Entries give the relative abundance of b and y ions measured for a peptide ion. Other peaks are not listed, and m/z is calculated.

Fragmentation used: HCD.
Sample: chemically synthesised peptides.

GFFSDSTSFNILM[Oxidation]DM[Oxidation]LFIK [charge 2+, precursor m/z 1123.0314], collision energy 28
1893.90=1 y16+
1806.87=3 y15+
1691.84=10 y14+
1604.81=13 y13+
1503.76=40 y12+
1416.73=34 y11+
1316.62=5 b12+
1269.66=60 y10+
1203.53=18 b11+
1155.62=27 y9+
1094.52=1 y18++
1090.45=8 b10+
1042.53=100 y8+
1020.99=11 y17++
976.40=7 b9+
947.45=9 y16++
929.45=55 y7+
829.34=8 b8+
802.91=1 y13++
782.41=37 y6+
742.30=14 b7+
667.38=20 y5+
641.26=17 b6+
554.22=14 b5+
520.35=16 y4+
439.20=18 b4+
407.27=35 y3+
352.17=30 b3+
260.20=29 y2+
205.10=14 b2+
147.11=25 y1+

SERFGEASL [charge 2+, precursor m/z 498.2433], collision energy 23
864.38=85 b8+
779.40=9 y7+
777.35=100 b7+
706.32=34 b6+
623.30=3 y6+
577.27=4 b5+
520.25=4 b4+
476.24=2 y5+
432.70=46 b8++
389.18=13 b7++
373.18=7 b3+
353.66=2 b6++
290.17=9 y3+
219.13=67 y2+
217.08=5 b2+
132.10=44 y1+

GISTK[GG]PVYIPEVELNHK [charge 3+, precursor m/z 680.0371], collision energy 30
1437.77=5 y12+
1241.65=4 y10+
1078.59=5 y9+
1073.60=10 b9+
965.51=100 y8+
960.51=33 b8+
890.98=6 y14++
868.45=13 y7+
840.46=4 y13++
797.45=12 b7+
739.41=18 y6+
719.39=7 y12++
670.86=4 y11++
640.34=10 y5+
601.33=7 b5+
539.80=3 y9++
511.30=6 y4+
483.26=63 y8++
398.21=7 y3+
284.17=6 y2+
258.14=3 b3+
171.11=11 b2+
147.11=7 y1+

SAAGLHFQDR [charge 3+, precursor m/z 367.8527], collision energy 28
872.44=4 y7+
815.42=3 y6+
702.33=33 y5+
565.27=71 y4+
507.76=17 y9++
472.24=82 y8++
436.72=32 y7++
418.20=18 y3+
408.21=11 y6++
351.67=100 y5++
290.15=4 y2+
283.14=2 y4++
230.11=1 b3+
175.12=20 y1+
159.08=36 b2+

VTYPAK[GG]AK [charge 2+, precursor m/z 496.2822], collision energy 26
892.49=11 y7+
791.44=41 y6+
628.38=100 y5+
531.32=8 y4+
460.29=4 y3+
446.75=1 y7++
396.22=37 y6++
387.71=1 b6++
314.69=23 y5++
201.12=18 b2+

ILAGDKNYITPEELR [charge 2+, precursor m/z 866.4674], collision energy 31
1505.76=27 y13+
1434.72=20 y12+
1377.70=7 y11+
1262.67=29 y10+
1134.58=99 y9+
1089.59=9 b10+
1020.54=93 y8+
988.55=11 b9+
875.46=13 b8+
857.47=88 y7+
809.93=29 y14++
753.38=45 y13++
744.39=100 y6+
717.86=17 y12++
712.40=14 b7+
689.35=6 y11++
643.34=86 y5+
631.84=17 y10++
598.36=8 b6+
470.26=17 b5+
417.25=13 y3+
298.21=10 b3+
288.20=44 y2+
227.18=57 b2+
175.12=25 y1+

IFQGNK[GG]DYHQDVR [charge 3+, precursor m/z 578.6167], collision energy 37
1345.63=4 b10+
1288.60=2 y9+
1174.56=3 y8+
932.42=19 y7+
817.40=21 y6+
673.32=10 y10++
654.33=26 y5+
644.81=4 y9++
587.78=5 y8++
517.27=22 y4+
466.71=1 y7++
409.20=4 y6++
389.21=11 y3+
327.67=5 y5++
274.19=100 y2+
261.16=6 b2+
175.12=16 y1+

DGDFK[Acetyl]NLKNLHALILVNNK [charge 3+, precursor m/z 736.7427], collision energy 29
1187.61=33 b10+
1074.52=17 b9+
1031.56=11 b18++
1021.62=25 y9+
1018.59=5 y17++
974.54=16 b17++
961.07=15 y16++
917.51=18 b16++
887.54=40 y15++
884.56=74 y8+
867.98=32 b15++
813.52=61 y7+
811.44=66 b14++
802.49=47 y14++
754.90=81 b13++
745.46=19 y13++
719.30=9 b6+
700.44=47 y6+
698.35=100 b12++
688.92=24 y12++
662.84=60 b11++
624.87=11 y11++
605.26=20 b5+
594.31=3 b10++
587.35=51 y5+
537.76=4 b9++
511.31=43 y9++
474.27=35 y4+
435.15=8 b4+
375.20=55 y3+
288.08=57 b3+
261.16=36 y2+
173.06=10 b2+
147.11=26 y1+

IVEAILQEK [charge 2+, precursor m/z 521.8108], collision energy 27
929.53=16 y8+
830.46=100 y7+
701.42=23 y6+
630.38=11 y5+
526.32=2 b5+
517.30=16 y4+
465.27=3 y8++
413.24=7 b4+
404.21=7 y3+
342.20=8 b3+
276.16=3 y2+
213.16=44 b2+

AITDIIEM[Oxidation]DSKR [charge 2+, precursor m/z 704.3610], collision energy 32
1223.59=57 y10+
1122.55=31 y9+
1007.52=33 y8+
894.43=100 y7+
781.35=59 y6+
668.84=5 y11++
652.31=31 y5+
612.30=72 y10++
561.78=16 y9++
514.29=20 b5+
505.27=16 y4+
504.26=27 y8++
447.72=6 y7++
401.20=71 b4+
390.25=26 y3+
286.18=10 b3+
185.13=80 b2+
175.12=26 y1+

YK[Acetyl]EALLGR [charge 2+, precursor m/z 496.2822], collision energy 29
828.49=17 y7+
658.39=100 y6+
647.34=2 b5+
534.26=3 b4+
529.35=30 y5+
463.22=9 b3+
458.31=10 y4+
414.75=14 y7++
345.22=9 y3+
334.18=28 b2+
232.14=8 y2+
175.12=3 y1+

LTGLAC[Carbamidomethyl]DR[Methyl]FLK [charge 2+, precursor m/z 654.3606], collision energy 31
1194.63=24 y10+
1161.61=10 b10+
1093.58=85 y9+
1048.52=20 b9+
1036.56=7 y8+
923.48=100 y7+
901.46=16 b8+
852.44=56 y6+
692.41=7 y5+
597.82=81 y10++
577.38=20 y4+
547.29=77 y9++
524.77=8 b9++
518.78=10 y8++
462.24=19 y7++
272.16=29 b3+
260.20=6 y2+
215.14=31 b2+
147.11=23 y1+

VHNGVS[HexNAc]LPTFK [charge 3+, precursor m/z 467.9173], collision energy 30
507.27=7 b5+
492.28=61 y4+
351.18=7 b3+
294.18=23 y2+
237.13=100 b2+
147.11=26 y1+

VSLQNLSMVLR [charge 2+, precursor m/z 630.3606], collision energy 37
1160.65=19 y10+
1073.61=18 y9+
972.52=2 b9+
960.53=63 y8+
832.47=100 y7+
718.43=39 y6+
605.34=76 y5+
542.29=2 b5+
518.31=18 y4+
428.25=2 b4+
387.27=10 y3+
300.19=1 b3+
288.20=10 y2+
187.11=17 b2+
175.12=19 y1+